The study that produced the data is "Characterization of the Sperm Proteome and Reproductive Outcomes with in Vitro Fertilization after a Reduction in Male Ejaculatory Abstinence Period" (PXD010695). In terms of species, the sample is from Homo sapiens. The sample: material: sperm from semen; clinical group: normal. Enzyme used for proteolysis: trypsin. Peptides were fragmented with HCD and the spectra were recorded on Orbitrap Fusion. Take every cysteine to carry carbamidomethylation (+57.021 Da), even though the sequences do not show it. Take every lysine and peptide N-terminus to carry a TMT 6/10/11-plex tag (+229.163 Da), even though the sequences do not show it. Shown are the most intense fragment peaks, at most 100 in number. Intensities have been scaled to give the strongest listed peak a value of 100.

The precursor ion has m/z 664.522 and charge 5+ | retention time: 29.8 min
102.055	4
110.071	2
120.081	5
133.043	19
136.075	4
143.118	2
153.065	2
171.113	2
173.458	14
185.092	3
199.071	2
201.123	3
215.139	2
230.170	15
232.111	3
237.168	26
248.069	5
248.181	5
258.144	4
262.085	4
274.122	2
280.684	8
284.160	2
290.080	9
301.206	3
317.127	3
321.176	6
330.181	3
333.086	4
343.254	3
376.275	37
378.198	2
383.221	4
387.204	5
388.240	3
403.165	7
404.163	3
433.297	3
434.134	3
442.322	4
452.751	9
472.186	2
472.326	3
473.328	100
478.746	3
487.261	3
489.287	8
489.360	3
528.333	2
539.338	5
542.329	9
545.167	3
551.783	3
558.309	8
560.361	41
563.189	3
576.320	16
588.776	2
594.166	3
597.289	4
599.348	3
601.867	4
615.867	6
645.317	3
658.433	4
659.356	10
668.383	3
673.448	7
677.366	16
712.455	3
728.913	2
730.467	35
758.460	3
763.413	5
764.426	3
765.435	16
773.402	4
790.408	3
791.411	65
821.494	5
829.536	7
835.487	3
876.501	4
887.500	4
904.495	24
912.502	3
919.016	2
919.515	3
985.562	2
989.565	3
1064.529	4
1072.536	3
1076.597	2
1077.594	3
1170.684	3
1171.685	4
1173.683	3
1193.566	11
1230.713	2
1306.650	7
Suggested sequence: ASTSTNICELCTCGDETLSCVGLSPK - high
Protein: Leucine-rich repeat-containing protein 37B (LRRC37B, Q96QE4) | Location: 514-539 | Neutral mass: 3317.574 Da
Interpreted peaks:
376.28 y1
473.33 y2
237.17 y2 2+
560.36 y3
280.68 y3 2+
673.45 y4
730.47 y5
829.54 y6
989.57 y7
1076.60 y8
301.21 b1
388.24 b2
489.29 b3
576.32 b4
677.37 b5
791.41 b6
904.50 b7
1064.53 b8
1193.57 b9
1306.65 b10
712.46 y5-H2O
558.31 b4-H2O
659.36 b5-H2O
773.40 b6-H2O
763.41 a6
876.50 a7
143.12 GL-CO internal
171.11 GL internal
185.09 SP internal
201.12 LS internal
215.14 TL internal
248.07 SC internal
258.14 GLS internal
262.09 CT internal
274.12 IC internal
290.08 CE internal
317.13 CVG internal
333.09 CGD internal
403.17 ICE internal
404.16 SCVG internal
434.13 TCGD internal
102.06 Imm-E
133.04 Imm-C(cam)
230.17 cleaved tag
1077.59 y8 iso1